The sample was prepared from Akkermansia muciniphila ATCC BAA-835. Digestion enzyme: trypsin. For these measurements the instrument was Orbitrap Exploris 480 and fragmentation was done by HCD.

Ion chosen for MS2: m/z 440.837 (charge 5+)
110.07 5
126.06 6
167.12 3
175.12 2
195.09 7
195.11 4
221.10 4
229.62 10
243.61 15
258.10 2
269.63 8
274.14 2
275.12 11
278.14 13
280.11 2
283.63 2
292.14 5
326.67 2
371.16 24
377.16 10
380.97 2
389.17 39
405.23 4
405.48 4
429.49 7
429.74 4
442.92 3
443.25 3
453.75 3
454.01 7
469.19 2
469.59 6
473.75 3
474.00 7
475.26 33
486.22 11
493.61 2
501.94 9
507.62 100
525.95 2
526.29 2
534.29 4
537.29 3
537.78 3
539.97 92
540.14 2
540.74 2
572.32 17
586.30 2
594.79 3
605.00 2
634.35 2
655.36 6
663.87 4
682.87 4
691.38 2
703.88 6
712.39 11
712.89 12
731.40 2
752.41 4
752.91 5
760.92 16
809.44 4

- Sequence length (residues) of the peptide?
  Length: 18 residues.

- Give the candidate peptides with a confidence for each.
  HHNPPPPPPRPPHRPQWR
Confidence: 99%

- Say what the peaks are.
  110.07 = imm(H); 167.12 = internal PP-CO; 175.12 = y(1); 195.09 = b(3)^2; 195.11 = internal PP; 243.61 = b(4)^2; 275.12 = b(2); 283.63 = b(5)-NH3^2; 292.14 = b(5)^2; 371.16 = b(3)-H2O; 389.17 = b(3); 442.92 = y(10)^3; 443.25 = y(10)^3 13C; 469.19 = b(4)-NH3; 475.26 = y(11)^3; 486.22 = b(4); 507.62 = y(12)^3; 537.29 = y(8)^2; 539.97 = y(13)^3; 572.32 = y(14)^3; 586.30 = y(4); 655.36 = y(10)-NH3^2; 663.87 = y(10)^2; 703.88 = y(11)-NH3^2; 712.39 = y(11)^2; 712.89 = y(11)^2 13C; 752.41 = y(12)-NH3^2; 752.91 = y(12)-NH3^2 13C; 760.92 = y(12)^2; 809.44 = y(13)^2